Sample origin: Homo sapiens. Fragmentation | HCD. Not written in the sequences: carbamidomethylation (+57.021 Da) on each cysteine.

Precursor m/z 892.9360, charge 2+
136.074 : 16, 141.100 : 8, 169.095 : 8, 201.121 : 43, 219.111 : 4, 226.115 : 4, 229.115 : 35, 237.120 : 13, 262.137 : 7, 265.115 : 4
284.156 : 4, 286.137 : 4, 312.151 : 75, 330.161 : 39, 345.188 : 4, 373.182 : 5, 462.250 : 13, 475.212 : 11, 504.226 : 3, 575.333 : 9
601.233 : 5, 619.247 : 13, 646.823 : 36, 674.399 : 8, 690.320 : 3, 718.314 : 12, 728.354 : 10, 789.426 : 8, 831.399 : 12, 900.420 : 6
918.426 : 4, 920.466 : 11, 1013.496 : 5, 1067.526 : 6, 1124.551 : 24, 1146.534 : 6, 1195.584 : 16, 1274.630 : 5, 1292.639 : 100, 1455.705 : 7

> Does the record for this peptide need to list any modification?
Negative.

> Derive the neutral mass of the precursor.
1783.857 Da = 2 × (m/z − 1.00728).

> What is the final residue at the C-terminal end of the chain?
That is lysine (K).

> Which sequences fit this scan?
DITYPAGFMDVISIDK, probability 99%

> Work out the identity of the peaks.
| m/z | ion |
|---|---|
| 262.137 | y2 |
| 462.250 | y4 |
| 575.333 | y5 |
| 674.399 | y6 |
| 789.426 | y7 |
| 920.466 | y8 |
| 1067.526 | y9 |
| 1124.551 | y10 |
| 1195.584 | y11 |
| 1292.639 | y12 |
| 646.823 | y12^2 |
| 1455.705 | y13 |
| 728.354 | y13^2 |
| 229.115 | b2 |
| 330.161 | b3 |
| 1274.630 | y12-H2O |
| 312.151 | b3-H2O |
| 475.212 | b4-H2O |
| 201.121 | a2 |
| 141.100 | int(PA-CO) |
| 169.095 | int(PA) |
| 226.115 | int(PAG) |
| 237.120 | int(TY-CO) |
| 265.115 | int(TY) |
| 373.182 | int(PAGF) |
| 619.247 | int(PAGFMD) |
| 136.074 | imm Y |

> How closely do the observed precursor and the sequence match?
Calculated m/z 892.9424 implies an error of -7.2 ppm.